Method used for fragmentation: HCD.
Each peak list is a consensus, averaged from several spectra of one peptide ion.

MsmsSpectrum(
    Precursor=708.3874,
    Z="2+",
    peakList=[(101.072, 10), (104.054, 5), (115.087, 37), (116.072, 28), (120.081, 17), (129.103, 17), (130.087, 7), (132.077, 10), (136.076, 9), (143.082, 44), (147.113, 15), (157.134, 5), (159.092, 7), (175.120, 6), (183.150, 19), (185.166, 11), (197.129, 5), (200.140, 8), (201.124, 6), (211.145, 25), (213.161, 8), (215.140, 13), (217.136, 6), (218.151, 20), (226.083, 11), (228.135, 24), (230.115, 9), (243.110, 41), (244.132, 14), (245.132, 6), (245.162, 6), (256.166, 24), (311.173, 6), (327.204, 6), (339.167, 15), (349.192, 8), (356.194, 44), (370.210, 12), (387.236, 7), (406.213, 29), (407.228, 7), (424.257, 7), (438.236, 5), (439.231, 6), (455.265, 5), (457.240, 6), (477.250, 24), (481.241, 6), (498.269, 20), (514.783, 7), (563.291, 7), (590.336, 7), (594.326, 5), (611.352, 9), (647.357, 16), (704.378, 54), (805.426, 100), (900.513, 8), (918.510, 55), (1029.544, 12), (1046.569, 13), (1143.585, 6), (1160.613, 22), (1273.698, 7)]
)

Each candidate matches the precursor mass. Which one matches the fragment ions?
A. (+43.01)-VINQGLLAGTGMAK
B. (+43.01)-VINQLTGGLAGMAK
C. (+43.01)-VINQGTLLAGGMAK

Selected: B, (+43.01)-VINQLTGGLAGMAK.

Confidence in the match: 99%
Peak identities: 101.072 is imm. Q, 104.054 is imm. M, 115.087 is a1, 129.103 is y1-H2O, 130.087 is y1-NH3, 143.082 is b1, 147.113 is y1, 197.129 is int LT-H2O, 200.140 is y2-H2O, 201.124 is y2-NH3, 215.140 is int LT, 218.151 is y2, 228.135 is int IN, 243.110 is int NQ, 256.166 is b2, 349.192 is y3, 356.194 is int INQ, 370.210 is b3, 406.213 is y4, 457.240 is int NQLT, 477.250 is y5, 481.241 is b4-NH3, 498.269 is b4, 514.783 is y11-H2O++, 590.336 is y6, 594.326 is b5-NH3, 611.352 is b5, 647.357 is y7, 704.378 is y8, 805.426 is y9, 918.510 is y10, 1029.544 is y11-NH3, 1046.569 is y11, 1143.585 is y12-NH3, 1160.613 is y12, 1273.698 is y13